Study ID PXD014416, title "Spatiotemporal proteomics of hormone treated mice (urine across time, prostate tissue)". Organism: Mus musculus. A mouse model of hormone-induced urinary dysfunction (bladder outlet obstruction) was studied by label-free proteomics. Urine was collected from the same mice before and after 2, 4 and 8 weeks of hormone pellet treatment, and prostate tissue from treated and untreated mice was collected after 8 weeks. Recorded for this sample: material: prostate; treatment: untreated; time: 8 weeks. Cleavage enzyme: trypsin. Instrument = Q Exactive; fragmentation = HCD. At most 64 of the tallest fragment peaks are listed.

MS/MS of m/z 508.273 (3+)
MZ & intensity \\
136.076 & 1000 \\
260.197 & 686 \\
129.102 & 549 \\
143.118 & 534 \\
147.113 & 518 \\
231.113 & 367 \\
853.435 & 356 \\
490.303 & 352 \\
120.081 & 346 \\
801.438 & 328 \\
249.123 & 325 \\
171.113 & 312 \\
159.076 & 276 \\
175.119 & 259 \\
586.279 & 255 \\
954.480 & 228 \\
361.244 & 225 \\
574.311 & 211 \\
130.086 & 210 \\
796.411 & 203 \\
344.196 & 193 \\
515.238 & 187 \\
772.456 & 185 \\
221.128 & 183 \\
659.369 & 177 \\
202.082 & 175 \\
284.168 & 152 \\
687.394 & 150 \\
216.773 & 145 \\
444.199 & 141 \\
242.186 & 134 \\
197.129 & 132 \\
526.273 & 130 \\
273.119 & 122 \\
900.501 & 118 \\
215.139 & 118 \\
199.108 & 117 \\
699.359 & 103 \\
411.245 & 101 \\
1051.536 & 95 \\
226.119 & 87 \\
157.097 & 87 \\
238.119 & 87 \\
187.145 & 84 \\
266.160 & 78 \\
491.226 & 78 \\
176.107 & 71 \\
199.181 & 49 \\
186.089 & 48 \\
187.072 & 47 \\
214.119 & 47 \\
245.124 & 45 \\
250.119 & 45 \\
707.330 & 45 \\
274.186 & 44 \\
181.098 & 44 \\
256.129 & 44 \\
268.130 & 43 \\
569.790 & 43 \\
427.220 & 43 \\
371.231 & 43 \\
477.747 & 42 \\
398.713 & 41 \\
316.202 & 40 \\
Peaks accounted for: {"y1+ +K": 147.11, "y2+ +H": 284.17, "y3+ +C(+57.02)": 444.20, "y4+ +A": 515.24, "y5+ +A": 586.28, "y6+ +L": 699.36, "y7+ +P": 796.41, "y7++": 398.71, "y8+ +G": 853.44, "y8++": 427.22, "y9+ +T": 954.48, "y9++": 477.75, "y10+ +P": 1051.54, "y10++": 526.27, "y11++ +S": 569.79, "b2+ +GL": 171.11, "y1-H2O+": 129.10, "y1-NH3+": 130.09, "y2-H2O+": 266.16, "a2+": 143.12, "int PTG-H2O": 238.12, "int PTG": 256.13}
Ranking:
- GLITSPTGPLAAC(+57.02)HK, 50%
- GLLTSPTGPLAAC(+57.02)HK, 50%
I/L variants: identical fragment masses.
Precursor neutral mass: 1521.797 Da